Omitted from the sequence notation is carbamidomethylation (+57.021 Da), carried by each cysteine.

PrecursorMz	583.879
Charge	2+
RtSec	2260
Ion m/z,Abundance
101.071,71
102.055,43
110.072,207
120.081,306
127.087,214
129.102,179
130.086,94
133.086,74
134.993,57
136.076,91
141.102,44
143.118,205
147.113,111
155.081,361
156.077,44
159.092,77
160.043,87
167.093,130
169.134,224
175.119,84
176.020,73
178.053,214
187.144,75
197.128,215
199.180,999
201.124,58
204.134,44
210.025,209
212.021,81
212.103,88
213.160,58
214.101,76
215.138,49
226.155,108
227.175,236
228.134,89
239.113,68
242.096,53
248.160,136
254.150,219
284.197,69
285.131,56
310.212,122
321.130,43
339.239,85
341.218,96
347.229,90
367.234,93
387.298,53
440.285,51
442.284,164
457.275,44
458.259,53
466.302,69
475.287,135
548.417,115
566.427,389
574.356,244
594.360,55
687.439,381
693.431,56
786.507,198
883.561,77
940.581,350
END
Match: LLGPVLVQVTK (confidence 0.99)
Molecular formula: C55H99N13O14
Intensity explained: 47%
Source protein: CUB domain-containing protein (BOX15_Mlig029297g1, A0A267FN63)
Residues: 234-244
Precursor neutral mass: 1165.743 Da
Order not shown by the fragments: none
Peak identities: 147.113 -> y1, 248.160 -> y2, 347.229 -> y3, 475.287 -> y4, 574.356 -> y5, 687.439 -> y6, 786.507 -> y7, 883.561 -> y8, 442.284 -> y8^2+, 940.581 -> y9, 227.175 -> b2, 284.197 -> b3, 129.102 -> y1-H2O, 130.086 -> y1-NH3, 457.275 -> y4-H2O, 458.259 -> y4-NH3, 199.180 -> a2, 254.150 -> internal GPV, 310.212 -> internal PVL, 341.218 -> internal LVQ, 367.234 -> internal LGPV, 440.285 -> internal VLVQ, 101.071 -> Imm-Q

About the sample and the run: The sample comes from Macrostomum lignano. Sample conditions: strain: DV1; material: adhesive footprints. Protease: trypsin. Acquisition details: instrument Q Exactive, fragmentation HCD.